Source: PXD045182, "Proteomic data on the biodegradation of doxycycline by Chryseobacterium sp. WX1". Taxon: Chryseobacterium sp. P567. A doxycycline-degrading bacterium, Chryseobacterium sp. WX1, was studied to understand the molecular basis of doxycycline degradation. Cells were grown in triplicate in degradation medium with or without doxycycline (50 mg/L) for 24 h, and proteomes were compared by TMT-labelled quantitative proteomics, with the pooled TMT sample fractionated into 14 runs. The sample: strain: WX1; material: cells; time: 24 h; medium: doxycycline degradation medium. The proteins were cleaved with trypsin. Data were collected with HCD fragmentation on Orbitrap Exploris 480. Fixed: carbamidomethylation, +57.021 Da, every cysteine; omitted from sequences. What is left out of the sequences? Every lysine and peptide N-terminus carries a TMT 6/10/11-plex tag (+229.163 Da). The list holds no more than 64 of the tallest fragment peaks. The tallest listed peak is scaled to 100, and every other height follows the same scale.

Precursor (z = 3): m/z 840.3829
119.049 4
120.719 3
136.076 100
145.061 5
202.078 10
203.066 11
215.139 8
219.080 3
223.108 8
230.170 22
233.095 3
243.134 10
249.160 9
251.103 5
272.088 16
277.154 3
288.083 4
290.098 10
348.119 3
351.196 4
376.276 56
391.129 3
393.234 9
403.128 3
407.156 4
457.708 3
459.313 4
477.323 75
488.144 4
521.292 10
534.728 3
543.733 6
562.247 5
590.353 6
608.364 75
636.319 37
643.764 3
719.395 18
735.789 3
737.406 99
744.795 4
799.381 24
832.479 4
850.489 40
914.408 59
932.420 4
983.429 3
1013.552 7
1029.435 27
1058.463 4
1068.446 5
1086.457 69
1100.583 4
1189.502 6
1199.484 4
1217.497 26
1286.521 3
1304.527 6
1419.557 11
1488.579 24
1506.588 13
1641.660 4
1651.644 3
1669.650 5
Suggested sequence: YQDYDN[Deamidated]GMSDSYIEMTK
Probability: 99%
Modifications: deamidation on N6 | Theoretical neutral mass: 2518.1286 Da | Mass error: -0.7 ppm | Cleavages seen: 16 of 16 | Observed mass: 2518.127 Da
Annotated peaks: 376.276 -> y1; 477.323 -> y2; 608.364 -> y3; 737.406 -> y4; 850.489 -> y5; 1013.552 -> y6; 1100.583 -> y7; 393.234 -> b1; 521.292 -> b2; 636.319 -> b3; 799.381 -> b4; 914.408 -> b5; 1029.435 -> b6; 1086.457 -> b7; 1217.497 -> b8; 1304.527 -> b9; 1419.557 -> b10; 1506.588 -> b11; 1669.650 -> b12; 459.313 -> y2-H2O; 590.353 -> y3-H2O; 719.395 -> y4-H2O; 832.479 -> y5-H2O; 1068.446 -> b7-H2O; 1199.484 -> b8-H2O; 1286.521 -> b9-H2O; 1488.579 -> b11-H2O; 1651.644 -> b12-H2O; 1058.463 -> a7; 1189.502 -> a8; 1641.660 -> a12; 203.066 -> internal SD; 215.139 -> internal IE-CO; 219.080 -> internal MS; 223.108 -> internal SY-CO; 233.095 -> internal MT; 243.134 -> internal IE; 249.160 -> internal YI-CO; 251.103 -> internal SY; 272.088 -> internal SDS-H2O; 277.154 -> internal YI; 288.083 -> internal DN[Deamidated]G; 290.098 -> internal SDS; 391.129 -> internal N[Deamidated]GMS; 407.156 -> internal QDY; 136.076 -> immonium Y; 230.170 -> cleaved tag